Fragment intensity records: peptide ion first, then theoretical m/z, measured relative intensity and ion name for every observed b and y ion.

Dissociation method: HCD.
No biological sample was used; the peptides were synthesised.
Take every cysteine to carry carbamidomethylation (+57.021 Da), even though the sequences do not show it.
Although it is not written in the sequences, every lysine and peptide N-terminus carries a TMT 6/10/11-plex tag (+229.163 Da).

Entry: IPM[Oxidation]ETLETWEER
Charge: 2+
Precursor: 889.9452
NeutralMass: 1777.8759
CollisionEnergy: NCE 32
Mz: [175.119,304.162,343.254,433.204,619.283,716.385,718.822,720.331,817.433,849.374,962.458,1059.559,1063.505,1160.607,1192.548,1436.636,1475.729,1604.771]
abundance: [130,150,999,20,30,20,90,120,20,40,60,20,80,30,70,260,20,20]
ann: ["y1","y2","b1","y3","y4","b4","y11²⁺","y5","b5","y6","y7","b7","y8","b8","y9","y11","b10","b11"]

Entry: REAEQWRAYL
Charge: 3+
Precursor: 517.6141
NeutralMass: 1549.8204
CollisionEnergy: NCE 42
Mz: [132.102,193.639,258.161,293.679,295.165,358.200,386.271,422.230,515.269,522.303,586.351,593.320,708.383,715.394,836.441,843.452,965.484,1029.531,1036.521,1165.564]
abundance: [361,361,340,149,255,531,128,999,404,213,64,106,510,191,319,298,85,106,128,106]
ann: ["y1","b1²⁺","b2²⁺","b3²⁺","y2","b4²⁺","b1","b5²⁺","b6²⁺","y4","b3","b7²⁺","y5","b4","y6","b5","y7","b6","y8","y9"]

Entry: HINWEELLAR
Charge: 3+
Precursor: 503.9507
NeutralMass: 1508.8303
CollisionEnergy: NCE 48
Mz: [175.119,184.118,240.660,246.156,297.682,359.240,367.229,472.324,480.313,594.356,601.367,730.409,780.435,916.489]
abundance: [330,50,20,110,80,110,999,170,200,220,170,90,30,30]
ann: ["y1","b1²⁺","b2²⁺","y2","b3²⁺","y3","b1","y4","b2","b3","y5","y6","b4","y7"]

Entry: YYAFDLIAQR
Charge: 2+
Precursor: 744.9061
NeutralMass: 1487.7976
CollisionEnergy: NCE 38
Mz: [175.119,303.178,374.215,393.234,487.299,556.297,600.383,627.334,715.410,774.402,862.478,889.429,933.515,1002.513,1096.579,1115.597,1186.635,1314.693]
abundance: [589,80,100,480,90,280,979,290,100,100,90,999,200,460,260,120,50,60]
ann: ["y1","y2","y3","b1","y4","b2","y5","b3","y6","b4","y7","b5","y8","b6","y9","b7","b8","b9"]

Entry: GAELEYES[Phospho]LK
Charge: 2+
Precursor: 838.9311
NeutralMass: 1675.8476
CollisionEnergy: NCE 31
Mz: [287.192,358.229,376.276,487.271,489.360,600.355,729.398,892.461,1021.504]
abundance: [220,350,809,999,360,450,899,280,240]
ann: ["b1","b2","y1","b3","y2","b4","b5","b6","b7"]

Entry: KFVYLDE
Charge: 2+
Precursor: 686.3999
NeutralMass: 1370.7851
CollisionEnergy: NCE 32
Mz: [148.060,263.087,376.171,498.818,539.235,555.360,587.428,612.873,734.497,833.565,996.628,1109.712]
abundance: [20,80,20,709,10,410,60,999,50,60,50,10]
ann: ["y1","y2","y3","b4²⁺","y4","b5²⁺","b1","b6²⁺","b2","b3","b4","b5"]

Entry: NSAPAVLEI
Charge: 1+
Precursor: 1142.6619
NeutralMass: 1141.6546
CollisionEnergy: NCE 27
Mz: [344.213,431.245,502.282,599.335,641.387,670.372,712.424,769.441,882.525,1011.567]
abundance: [130,170,999,40,290,280,30,789,539,569]
ann: ["b1","b2","b3","b4","y6","b5","y7","b6","b7","b8"]

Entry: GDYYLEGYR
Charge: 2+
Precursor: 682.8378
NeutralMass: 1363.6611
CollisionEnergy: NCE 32
Mz: [175.119,287.192,338.182,395.204,402.219,524.246,565.282,637.330,728.345,800.394,841.429,963.457,970.472,1027.493,1078.484,1190.557]
abundance: [859,110,70,999,879,90,440,100,929,120,549,739,599,420,130,180]
ann: ["y1","b1","y2","y3","b2","y4","b3","y5","b4","y6","b5","y7","b6","b7","y8","b8"]

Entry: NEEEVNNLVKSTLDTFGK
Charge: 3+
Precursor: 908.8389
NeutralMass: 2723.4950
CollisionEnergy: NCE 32
Mz: [344.213,376.276,433.297,473.256,580.366,602.298,681.413,727.935,731.341,777.469,796.440,814.456,830.409,834.011,857.972,891.032,944.452,948.054,965.038,997.588,1010.572,1022.552,1058.495,1062.109,1073.076,1097.604,1126.631,1146.610,1171.579,1175.121,1191.152,1270.648]
abundance: [150,160,320,210,170,230,949,410,250,230,320,749,170,170,370,140,100,190,210,200,140,999,120,180,80,310,160,80,120,60,110,110]
ann: ["b1","y1","y2","b2","y3","b3","y4","y9²⁺","b4","y10²⁺","y5","b10²⁺","b5","y11²⁺","b11²⁺","y12²⁺","b6","y13²⁺","b13²⁺","y14²⁺","y7","b14²⁺","b7","y15²⁺","b15²⁺","y8","y16²⁺","b16²⁺","b8","b17²⁺","y17²⁺","b9"]

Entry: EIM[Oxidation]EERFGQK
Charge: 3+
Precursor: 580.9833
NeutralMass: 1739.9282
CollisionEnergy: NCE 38
Mz: [354.716,359.213,376.276,432.766,472.297,497.288,504.334,517.263,561.356,561.809,619.332,691.869,708.424,748.375]
abundance: [24,244,219,244,171,999,97,49,292,73,73,24,171,73]
ann: ["y4²⁺","b1","y1","y5²⁺","b2","y6²⁺","y2","b6²⁺","y3","y7²⁺","b3","y9²⁺","y4","b4"]

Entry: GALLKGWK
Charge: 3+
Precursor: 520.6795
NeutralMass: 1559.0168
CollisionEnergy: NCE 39
Mz: [287.192,358.229,376.276,471.313,488.821,499.842,545.363,562.355,584.397,592.881,601.905,619.377,637.423,976.634]
abundance: [270,539,699,919,440,270,500,270,440,310,829,999,260,70]
ann: ["b1","b2","y1","b3","y4²⁺","b6²⁺","y5²⁺","y2","b4","b7²⁺","y6²⁺","y3","y7²⁺","y4"]

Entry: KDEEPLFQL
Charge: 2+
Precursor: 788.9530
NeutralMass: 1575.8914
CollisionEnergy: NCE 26
Mz: [260.160,407.229,480.774,529.300,585.842,587.428,617.366,659.376,702.455,723.406,746.408,831.498,875.451,960.540,1170.677,1317.745]
abundance: [130,70,250,160,599,30,150,749,110,999,10,50,10,210,120,120]
ann: ["y2","y3","b4²⁺","b5²⁺","b6²⁺","b1","y5","b7²⁺","b2","b8²⁺","y6","b3","y7","b4","b6","b7"]

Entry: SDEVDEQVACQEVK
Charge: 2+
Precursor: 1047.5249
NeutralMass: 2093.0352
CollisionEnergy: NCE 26
Mz: [376.276,432.229,475.344,561.272,604.387,660.340,775.367,892.476,904.410,963.513,1032.468,1131.537,1190.640,1319.683,1434.710,1619.706,1662.821,1718.774]
abundance: [440,519,120,110,120,170,999,130,130,559,170,470,170,849,170,140,160,360]
ann: ["y1","b2","y2","b3","y3","b4","b5","y5","b6","y6","b7","b8","y8","y9","y10","b12","y12","b13"]

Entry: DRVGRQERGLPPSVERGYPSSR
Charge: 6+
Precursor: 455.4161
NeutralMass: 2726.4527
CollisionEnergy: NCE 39
Mz: [175.119,223.622,251.153,262.151,271.835,300.687,314.521,329.198,345.197,349.183,357.535,409.569,411.714,412.211,428.576,446.236,466.271,476.236,525.770,530.972,535.799,559.983,569.286,609.299,617.812,666.321]
abundance: [999,135,364,175,81,162,67,122,621,472,175,230,243,95,324,878,108,189,203,95,297,108,661,270,257,486]
ann: ["y1","y4²⁺","b2²⁺","y2","b5³⁺","b3²⁺","b6³⁺","b4²⁺","b1","y3","b7³⁺","b8³⁺","y7²⁺","y11³⁺","b9³⁺","y4","b10³⁺","y8²⁺","y9²⁺","b12³⁺","b7²⁺","b13³⁺","y10²⁺","y5","y11²⁺","y6"]